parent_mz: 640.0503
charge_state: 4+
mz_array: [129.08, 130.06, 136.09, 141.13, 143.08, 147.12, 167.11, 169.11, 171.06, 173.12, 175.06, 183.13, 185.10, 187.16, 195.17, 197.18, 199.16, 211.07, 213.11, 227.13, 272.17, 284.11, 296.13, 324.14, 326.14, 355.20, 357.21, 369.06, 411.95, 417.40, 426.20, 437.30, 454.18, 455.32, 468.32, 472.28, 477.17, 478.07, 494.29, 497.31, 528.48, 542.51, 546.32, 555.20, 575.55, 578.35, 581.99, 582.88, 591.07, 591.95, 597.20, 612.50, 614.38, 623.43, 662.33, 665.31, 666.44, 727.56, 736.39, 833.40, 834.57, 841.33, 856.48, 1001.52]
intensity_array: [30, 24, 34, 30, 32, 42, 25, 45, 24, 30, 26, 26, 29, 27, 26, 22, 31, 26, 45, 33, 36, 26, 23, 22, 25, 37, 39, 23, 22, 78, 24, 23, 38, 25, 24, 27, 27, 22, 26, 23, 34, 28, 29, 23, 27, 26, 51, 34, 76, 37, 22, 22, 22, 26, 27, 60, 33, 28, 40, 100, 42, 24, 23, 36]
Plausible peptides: no peptide assigned

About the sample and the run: The sample comes from Mus musculus. Run on Orbitrap Fusion Lumos. The fragment scans are low resolution (about ±0.5 m/z).